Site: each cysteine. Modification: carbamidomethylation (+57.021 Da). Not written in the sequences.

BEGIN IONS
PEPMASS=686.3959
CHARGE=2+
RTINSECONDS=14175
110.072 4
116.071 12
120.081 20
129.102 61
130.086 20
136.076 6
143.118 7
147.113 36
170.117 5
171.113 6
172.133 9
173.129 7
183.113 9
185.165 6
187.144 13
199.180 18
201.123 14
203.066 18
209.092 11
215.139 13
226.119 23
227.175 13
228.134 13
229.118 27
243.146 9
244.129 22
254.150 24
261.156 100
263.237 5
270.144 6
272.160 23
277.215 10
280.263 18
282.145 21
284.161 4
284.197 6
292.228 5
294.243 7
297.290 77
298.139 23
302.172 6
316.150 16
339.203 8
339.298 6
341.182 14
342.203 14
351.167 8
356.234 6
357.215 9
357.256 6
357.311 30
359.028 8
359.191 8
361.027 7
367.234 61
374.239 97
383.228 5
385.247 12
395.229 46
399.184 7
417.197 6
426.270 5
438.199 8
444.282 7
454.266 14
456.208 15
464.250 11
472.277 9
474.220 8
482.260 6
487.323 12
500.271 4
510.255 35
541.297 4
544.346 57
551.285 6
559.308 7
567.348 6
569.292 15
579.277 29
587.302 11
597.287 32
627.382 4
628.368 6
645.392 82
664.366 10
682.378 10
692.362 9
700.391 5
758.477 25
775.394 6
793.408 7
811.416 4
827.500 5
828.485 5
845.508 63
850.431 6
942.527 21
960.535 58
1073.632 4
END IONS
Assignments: 147.11 y1+ +K | 261.16 y2+ +N | 374.24 y3+ +L | 487.32 y4+ +I | 544.35 y5+ +G | 645.39 y6+ +T | 758.48 y7+ +L | 845.51 y8+ +S | 960.54 y9+ +D | 129.10 y1-H2O+ | 130.09 y1-NH3+ | 243.15 y2-H2O+ | 244.13 y2-NH3+ | 357.22 y3-NH3+ | 627.38 y6-H2O+ | 628.37 y6-NH3+ | 827.50 y8-H2O+ | 828.49 y8-NH3+ | 942.53 y9-H2O+ | 282.15 b3-NH3+ | 395.23 b4-NH3+ | 510.26 b5-NH3+ | 597.29 b6-NH3+ | 811.42 b8-NH3+ | 143.12 internal-GL-CO | 171.11 internal-GL | 173.13 internal-SL-CO | 183.11 internal-SL-H2O | 187.14 internal-LT-CO | 199.18 internal-LL-CO | 201.12 internal-SL | 203.07 internal-DS | 215.14 internal-LT | 227.18 internal-LL | 228.13 internal-LN | 229.12 internal-LD | 254.15 internal-LTG-H2O | 272.16 internal-LTG | 284.16 internal-SLT-H2O | 284.20 internal-GLL | 298.14 internal-LDS-H2O | 302.17 internal-SLT | 316.15 internal-LDS | 342.20 internal-LLD | 359.19 internal-SLTG | 385.25 internal-LTGI | 417.20 internal-DSLT
Rank 1: QGLLDSLTGILNK (0.99)
Chemical formula: C60H106N16O20; Monoisotopic mass: 1370.7769 Da; Mass error: +0.2 ppm; Share of listed intensity explained: 65%; Protein: BPI fold-containing family A member 1 (BPIFA1, Q9NP55); Residues: 201-213; Organism: Homo sapiens; Neutral mass: 1370.777 Da

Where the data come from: Organism of origin: Homo sapiens. Conditions of this sample: material: peripheral blood mononuclear cells; treatment: inflammatory stimulation plus dexamethasone; extract: cytoplasmic proteins. Fragmentation: HCD.